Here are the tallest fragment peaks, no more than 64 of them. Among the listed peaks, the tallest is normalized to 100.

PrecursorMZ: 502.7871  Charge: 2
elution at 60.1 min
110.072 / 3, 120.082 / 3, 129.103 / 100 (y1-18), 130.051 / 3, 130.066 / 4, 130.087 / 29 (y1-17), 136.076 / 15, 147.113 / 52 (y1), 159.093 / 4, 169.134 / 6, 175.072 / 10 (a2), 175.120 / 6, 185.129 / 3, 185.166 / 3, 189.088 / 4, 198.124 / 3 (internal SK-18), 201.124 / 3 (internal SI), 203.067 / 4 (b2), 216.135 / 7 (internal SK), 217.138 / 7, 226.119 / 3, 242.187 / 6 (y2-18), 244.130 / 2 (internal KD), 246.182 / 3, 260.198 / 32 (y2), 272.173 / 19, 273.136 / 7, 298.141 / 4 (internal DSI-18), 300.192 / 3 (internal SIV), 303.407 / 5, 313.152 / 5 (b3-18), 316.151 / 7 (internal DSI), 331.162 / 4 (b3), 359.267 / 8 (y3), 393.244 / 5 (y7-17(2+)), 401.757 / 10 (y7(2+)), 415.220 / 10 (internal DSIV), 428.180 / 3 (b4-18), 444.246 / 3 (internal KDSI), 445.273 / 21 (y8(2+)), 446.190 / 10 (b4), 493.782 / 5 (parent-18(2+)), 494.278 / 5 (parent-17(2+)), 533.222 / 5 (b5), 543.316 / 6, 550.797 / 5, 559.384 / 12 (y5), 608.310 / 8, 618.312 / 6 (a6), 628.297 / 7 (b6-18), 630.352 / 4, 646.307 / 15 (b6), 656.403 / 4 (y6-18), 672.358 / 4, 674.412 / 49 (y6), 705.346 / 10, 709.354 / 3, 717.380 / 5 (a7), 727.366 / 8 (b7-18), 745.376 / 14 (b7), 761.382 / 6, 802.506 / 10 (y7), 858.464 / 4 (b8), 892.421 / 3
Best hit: DSKDSIVLK
Probability: 99%
PTMs: none
Formula: C43H77N11O16
Theoretical neutral mass: 1003.5550 Da
Precursor error: +4.6 ppm
Explained intensity: 77%
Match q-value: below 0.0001
Protein: AFG3 like matrix AAA peptidase subunit 2, isoform A (Afg3l2, Q8T4G5)
Precursor neutral mass: 1003.560 Da

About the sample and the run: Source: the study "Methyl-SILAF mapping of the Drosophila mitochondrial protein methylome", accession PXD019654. The sample originates from Drosophila melanogaster. The study maps mitochondrial protein methylation in Drosophila larvae using stable isotope labelling of amino acids in flies (methyl-SILAF) on holidic food. These runs appear to test whether folate species contribute methyl groups to proteins: larvae were fed heavy-labelled serine and total lysates were compared with a background run. The sample was digested using trypsin. Fragmentation was carried out by HCD.